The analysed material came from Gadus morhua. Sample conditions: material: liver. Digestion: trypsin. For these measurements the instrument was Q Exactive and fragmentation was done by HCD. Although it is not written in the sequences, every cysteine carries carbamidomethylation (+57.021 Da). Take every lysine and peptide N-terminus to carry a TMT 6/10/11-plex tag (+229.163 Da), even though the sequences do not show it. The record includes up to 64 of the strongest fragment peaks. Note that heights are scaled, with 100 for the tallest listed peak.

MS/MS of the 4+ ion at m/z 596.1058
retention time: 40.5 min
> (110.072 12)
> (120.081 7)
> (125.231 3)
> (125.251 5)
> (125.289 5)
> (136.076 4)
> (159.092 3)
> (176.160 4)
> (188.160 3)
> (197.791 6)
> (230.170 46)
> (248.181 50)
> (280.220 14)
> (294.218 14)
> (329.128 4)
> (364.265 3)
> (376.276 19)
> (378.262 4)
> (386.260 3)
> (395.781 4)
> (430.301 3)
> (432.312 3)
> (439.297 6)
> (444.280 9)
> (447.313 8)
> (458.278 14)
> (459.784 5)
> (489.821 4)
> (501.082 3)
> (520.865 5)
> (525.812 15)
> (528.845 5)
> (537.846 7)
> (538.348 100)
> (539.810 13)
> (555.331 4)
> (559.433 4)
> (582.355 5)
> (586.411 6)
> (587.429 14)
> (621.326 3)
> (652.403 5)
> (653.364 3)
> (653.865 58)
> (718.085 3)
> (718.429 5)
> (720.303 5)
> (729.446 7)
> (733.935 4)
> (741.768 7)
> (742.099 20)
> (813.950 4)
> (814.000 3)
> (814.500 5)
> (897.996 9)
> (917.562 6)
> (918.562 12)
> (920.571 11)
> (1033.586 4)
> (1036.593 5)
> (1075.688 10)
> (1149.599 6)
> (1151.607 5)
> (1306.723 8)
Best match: KPACYLDPTSGKK (firm, 99%)
Modified residues: only the fixed ones | Formula: C96[13C]16H185N21[15N]4O28S | Monoisotopic mass: 2380.3960 Da | Matched intensity: 54% | Bond coverage: 9 of 12 | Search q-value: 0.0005 | Source protein: Desmoplakin a (dsp, A0A8C4ZFX7) | Location: 1807-1819 | Taxon: Gadus morhua | Stretches of unproven order: P2-A3, L6-D7, G11-K12
Marked peaks:
imm(Y) 136.076
cleaved tag 230.170
b(1)^2 294.218
int PAC 329.128
y(1) 376.276
b(3)^2 378.262
y(3)^2 395.781
y(4)^2 439.297
b(4)^2 458.278
y(5)^2 489.821
y(6)^2 538.348
b(5)^2 539.810
a(1) 559.433
b(1) 587.429
y(8)^2 652.403
b(7)^2 653.865
int PACYLD 720.303
y(9)^2 733.935
y(10)^2 813.950
y(12)^2 897.996
y(6) 1075.688
b(7) 1306.723